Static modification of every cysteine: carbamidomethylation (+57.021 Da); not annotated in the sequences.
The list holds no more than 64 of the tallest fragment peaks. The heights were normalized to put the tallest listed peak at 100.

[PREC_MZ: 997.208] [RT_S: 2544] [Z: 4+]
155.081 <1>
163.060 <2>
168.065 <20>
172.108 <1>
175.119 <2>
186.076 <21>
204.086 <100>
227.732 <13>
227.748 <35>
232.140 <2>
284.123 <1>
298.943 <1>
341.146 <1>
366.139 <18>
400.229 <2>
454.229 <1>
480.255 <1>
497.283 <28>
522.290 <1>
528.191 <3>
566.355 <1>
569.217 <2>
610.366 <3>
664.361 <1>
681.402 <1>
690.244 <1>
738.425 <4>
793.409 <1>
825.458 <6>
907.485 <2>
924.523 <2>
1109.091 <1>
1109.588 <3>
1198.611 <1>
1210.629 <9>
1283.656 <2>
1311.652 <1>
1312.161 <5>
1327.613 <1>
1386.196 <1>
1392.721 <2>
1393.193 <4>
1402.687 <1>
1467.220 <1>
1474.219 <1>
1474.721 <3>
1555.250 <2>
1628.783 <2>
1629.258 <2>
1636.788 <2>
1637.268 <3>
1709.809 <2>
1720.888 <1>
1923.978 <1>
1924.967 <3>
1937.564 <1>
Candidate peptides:
#1 IGPGEPLELLCN(+1768.64)VSGALPPAGR, 90%
PTMs: an N-glycan of composition HexNAc4Hex5Fuc1 on N12 | Chemical formula: C165H273N31O79S | Calculated monoisotopic mass: 3984.8019 Da | Backbone bonds with an ion: 12 of 21 | Stretches of unproven order: I1-E5, P6-L7, L9-N12, P19-A20
Peak identities:
155.081: int(GP)
168.065: HexNAc-2H2O
175.119: y1
186.076: HexNAc-H2O
204.086: HexNAc
232.140: y2
284.123: int(PGE)
341.146: int(GPGE)
366.139: HexHexNAc
400.229: y4
454.229: b5
480.255: y5-NH3
497.283: y5
528.191: Hex2HexNAc
566.355: int(PLELL)
610.366: y6
664.361: b7
681.402: y7
738.425: y8
793.409: b8
825.458: y9
924.523: y10
1109.091: Y0++
1109.588: Y0++ M+1
1210.629: Y1++
1283.656: Y1+Fuc++
1312.161: Y2++
1392.721: b13
1393.193: Y3++
1474.219: Y4++
1474.721: Y4++ M+1
1555.250: Y5++
1720.888: b17

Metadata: The digesting enzyme was trypsin. The fragmentation method was HCD.